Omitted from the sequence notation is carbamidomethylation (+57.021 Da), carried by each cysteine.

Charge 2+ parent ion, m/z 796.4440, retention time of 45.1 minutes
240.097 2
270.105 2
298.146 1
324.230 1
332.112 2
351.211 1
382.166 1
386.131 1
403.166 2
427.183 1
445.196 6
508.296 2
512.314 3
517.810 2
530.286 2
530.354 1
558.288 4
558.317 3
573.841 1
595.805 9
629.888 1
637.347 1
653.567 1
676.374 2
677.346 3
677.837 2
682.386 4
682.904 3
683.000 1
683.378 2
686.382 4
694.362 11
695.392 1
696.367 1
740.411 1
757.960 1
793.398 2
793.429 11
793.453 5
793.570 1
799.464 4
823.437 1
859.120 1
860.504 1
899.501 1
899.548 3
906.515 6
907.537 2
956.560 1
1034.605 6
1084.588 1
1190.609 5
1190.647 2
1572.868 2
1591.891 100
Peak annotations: b(3)-H2O = 298.146; int DSE = 332.112; b(4)-H2O = 427.183; b(4) = 445.196; y(4) = 508.296; y(9)++ = 517.810; a(5) = 530.286; b(5) = 558.288; y(5) = 637.347; y(6)-NH3 = 677.346; y(12)++ = 682.386; b(6) = 686.382; y(6) = 694.362; y(7) = 793.429; b(7) = 799.464; y(8) = 906.515; y(9) = 1034.605; b(10) = 1084.588; parent = 1591.891
Call: LDSELKLVGEYGLR
Probability correct: 99%
Modified residues: none | Chemical formula: C71H118N18O23 | Calculated monoisotopic mass: 1590.8617 Da

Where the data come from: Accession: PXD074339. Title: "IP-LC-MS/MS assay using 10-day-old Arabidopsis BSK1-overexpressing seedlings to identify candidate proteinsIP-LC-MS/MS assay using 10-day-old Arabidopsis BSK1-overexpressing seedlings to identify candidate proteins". The sample was sourced from Arabidopsis thaliana. Recorded for this sample: material: seedlings; time: 10 days; extract: anti-GFP immunoprecipitation. Proteins were cut into peptides with trypsin. Fragmentation: CID; instrument: timsTOF Pro.